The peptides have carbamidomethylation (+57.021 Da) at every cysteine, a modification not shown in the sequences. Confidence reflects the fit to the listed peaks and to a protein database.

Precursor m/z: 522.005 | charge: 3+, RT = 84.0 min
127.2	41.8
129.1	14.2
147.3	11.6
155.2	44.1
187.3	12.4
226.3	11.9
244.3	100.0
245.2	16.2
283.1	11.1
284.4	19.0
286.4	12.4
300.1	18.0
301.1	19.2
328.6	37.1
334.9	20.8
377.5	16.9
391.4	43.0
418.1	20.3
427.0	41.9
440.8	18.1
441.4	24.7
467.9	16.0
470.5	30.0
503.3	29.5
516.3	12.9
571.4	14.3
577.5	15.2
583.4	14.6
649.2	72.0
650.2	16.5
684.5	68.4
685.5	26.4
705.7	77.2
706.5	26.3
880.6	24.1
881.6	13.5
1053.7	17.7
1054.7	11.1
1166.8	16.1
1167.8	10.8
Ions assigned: {"147.3": "y1 +K", "244.3": "y2 +P", "470.5": "y4 +II", "583.4": "y5 +I", "649.2": "y11 2+", "705.7": "y12 2+ +L", "503.3": "y13 3+ +P", "155.2": "b2 +GP", "571.4": "b5 +LFR", "286.4": "b5 2+", "391.4": "b7 2+ +IP", "129.1": "y1-H2O", "226.3": "y2-H2O", "127.2": "a2", "440.8": "y8 2+ or b8 2+", "684.5": "y6 or b6", "880.6": "b8 or y8", "516.3": "parent-H2O 3+"}
Best candidate: GPLFRIPVTIIIPK - 99%
Modified residues: none | Molecular formula: C77H130N18O16 | Calculated monoisotopic mass: 1562.9912 Da | Intensity explained: 60% | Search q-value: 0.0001 | Residues whose order the peaks leave open: F4-R5, I6-P7, V8-T9

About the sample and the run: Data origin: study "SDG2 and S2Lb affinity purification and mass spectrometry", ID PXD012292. Species: Arabidopsis thaliana. Anti-GFP or anti-MYC trap immunoprecipitation from 10-day-old seedlings in modified RIPA buffer; single SDS-PAGE gel slice, in-gel trypsin/LysC digestion; nanoLC C18 100-min gradient on Orbitrap Fusion, HCD MS/MS in ion trap. Recorded for this sample: material: seedlings; time: 10 days old. Protein cleavage by trypsin. The mass spectrometer was Orbitrap Fusion. Low-resolution MS/MS; allow 0.5 m/z on fragment masses.